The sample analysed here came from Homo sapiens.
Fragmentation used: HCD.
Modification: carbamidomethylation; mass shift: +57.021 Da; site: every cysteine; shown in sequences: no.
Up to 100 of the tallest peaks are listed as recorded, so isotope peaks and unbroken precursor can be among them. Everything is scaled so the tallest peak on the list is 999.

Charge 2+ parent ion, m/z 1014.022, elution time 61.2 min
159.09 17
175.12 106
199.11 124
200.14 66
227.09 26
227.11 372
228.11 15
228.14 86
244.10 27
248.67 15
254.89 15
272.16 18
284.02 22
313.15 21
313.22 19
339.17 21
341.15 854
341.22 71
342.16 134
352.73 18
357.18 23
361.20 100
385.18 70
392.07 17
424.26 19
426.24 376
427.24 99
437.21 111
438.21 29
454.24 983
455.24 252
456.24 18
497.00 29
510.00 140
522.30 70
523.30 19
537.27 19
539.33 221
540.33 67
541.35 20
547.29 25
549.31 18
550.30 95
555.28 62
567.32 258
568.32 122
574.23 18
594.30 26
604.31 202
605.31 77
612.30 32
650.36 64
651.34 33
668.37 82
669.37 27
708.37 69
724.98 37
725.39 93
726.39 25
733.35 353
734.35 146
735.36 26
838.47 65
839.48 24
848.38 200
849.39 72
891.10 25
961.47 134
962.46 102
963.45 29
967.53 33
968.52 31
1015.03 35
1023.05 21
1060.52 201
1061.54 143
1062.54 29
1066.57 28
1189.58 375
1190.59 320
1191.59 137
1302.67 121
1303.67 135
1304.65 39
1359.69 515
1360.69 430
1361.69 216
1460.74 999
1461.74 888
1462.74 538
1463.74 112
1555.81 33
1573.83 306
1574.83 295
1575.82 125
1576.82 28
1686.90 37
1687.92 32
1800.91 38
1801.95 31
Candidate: PENLITGIEVIDEGWWR
Match confidence: confident, 99%
Calculated monoisotopic mass: 2026.0160 Da
Neutral mass: 2026.029 Da
Order not shown by the fragments: P1-E2
Peak assignments:
y12	1460.74
b4	454.24
y12 isotope	1461.74
b3	341.15
y12 2nd isotope	1462.74
y11	1359.69
y11 isotope	1360.69
a4	426.24
y9	1189.58
b2	227.11
y5	733.35
y9 isotope	1190.59
y13	1573.83
y13 isotope	1574.83
b5	567.32
b4 isotope	455.24
a5	539.33
y11 2nd isotope	1361.69
y4	604.31
y8	1060.52
y6	848.38
y5 isotope	734.35
y9 2nd isotope	1191.59
y10 isotope	1303.67
b3 isotope	342.16
y7	961.47
a2	199.11
b5 isotope	568.32
y10	1302.67
y12 3rd isotope	1463.74
b4-NH3	437.21
y1	175.12
y7 isotope	962.46
y2	361.20
a4 isotope	427.24
b5-NH3	550.30
b7	725.39
int NL	228.14
b6	668.37
y4 isotope	605.31
y6 isotope	849.39
int NLI	341.22
b7-NH3	708.37
a5 isotope	540.33
int NL-CO	200.14
b8	838.47
b6-H2O	650.36
y14	1686.90
b6-NH3	651.34
y13-H2O	1555.81
b9	967.53
b4-NH3 isotope	438.21
int EN	244.10
b6 isotope	669.37
y3	547.29
b7 isotope	726.39
b8 isotope	839.48
int ENL	357.18
int ENL-H2O	339.17
a3	313.15
b4 2nd isotope	456.24
int ITG	272.16
b5-H2O	549.31
imm W	159.09
b2 isotope	228.11